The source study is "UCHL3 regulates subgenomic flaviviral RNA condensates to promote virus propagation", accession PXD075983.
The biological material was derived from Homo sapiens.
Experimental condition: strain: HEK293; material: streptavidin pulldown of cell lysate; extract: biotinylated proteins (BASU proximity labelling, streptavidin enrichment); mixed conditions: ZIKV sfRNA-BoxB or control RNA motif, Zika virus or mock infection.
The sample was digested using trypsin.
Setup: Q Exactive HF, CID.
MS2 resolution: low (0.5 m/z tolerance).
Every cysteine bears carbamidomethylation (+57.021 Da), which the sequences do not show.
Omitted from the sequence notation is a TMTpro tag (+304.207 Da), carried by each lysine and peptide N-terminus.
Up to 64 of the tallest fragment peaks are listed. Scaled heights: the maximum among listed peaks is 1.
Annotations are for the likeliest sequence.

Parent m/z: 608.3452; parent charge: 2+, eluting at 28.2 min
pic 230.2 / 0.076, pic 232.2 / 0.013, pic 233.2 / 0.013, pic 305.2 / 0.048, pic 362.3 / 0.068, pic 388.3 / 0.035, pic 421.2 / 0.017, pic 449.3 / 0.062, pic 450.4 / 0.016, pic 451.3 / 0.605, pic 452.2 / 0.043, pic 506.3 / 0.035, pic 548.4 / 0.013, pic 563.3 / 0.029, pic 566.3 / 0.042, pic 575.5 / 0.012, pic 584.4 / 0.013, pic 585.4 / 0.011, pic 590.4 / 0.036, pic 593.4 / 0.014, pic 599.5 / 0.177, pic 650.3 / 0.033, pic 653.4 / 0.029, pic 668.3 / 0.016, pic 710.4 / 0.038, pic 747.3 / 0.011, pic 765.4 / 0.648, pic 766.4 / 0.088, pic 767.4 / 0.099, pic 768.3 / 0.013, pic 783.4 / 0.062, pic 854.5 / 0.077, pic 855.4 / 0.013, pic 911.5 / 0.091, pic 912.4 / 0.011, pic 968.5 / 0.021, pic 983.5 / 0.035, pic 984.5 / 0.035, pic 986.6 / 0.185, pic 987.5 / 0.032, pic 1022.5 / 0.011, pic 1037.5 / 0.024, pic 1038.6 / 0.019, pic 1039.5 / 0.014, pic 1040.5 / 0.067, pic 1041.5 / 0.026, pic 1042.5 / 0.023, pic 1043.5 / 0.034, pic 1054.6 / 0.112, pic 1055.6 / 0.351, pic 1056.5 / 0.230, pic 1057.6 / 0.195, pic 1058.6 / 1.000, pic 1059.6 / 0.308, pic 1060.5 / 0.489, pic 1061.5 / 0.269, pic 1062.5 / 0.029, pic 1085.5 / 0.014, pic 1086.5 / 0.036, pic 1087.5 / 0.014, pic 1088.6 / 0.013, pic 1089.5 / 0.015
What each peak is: 451.3 is y(1), 566.3 is y(2), 653.4 is y(3), 710.4 is y(4), 767.4 is y(5), 854.5 is y(6), 362.3 is b(1), 449.3 is b(2), 506.3 is b(3), 563.3 is b(4), 650.3 is b(5), 765.4 is b(6), 599.5 is precursor-H2O^2, 450.4 is b(2)+i, 452.2 is y(1)+i, 766.4 is b(6)+i, 768.3 is y(5)+i, 855.4 is y(6)+i
Interpretation: GSGGSDK (prob. 99%)
Modified residues: only the fixed ones; Theoretical neutral mass: 1214.6752 Da; Precursor mass error: +0.5 ppm; Matched intensity: 34%; Bonds covered: 6 of 6; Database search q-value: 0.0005; Order taken from the database: none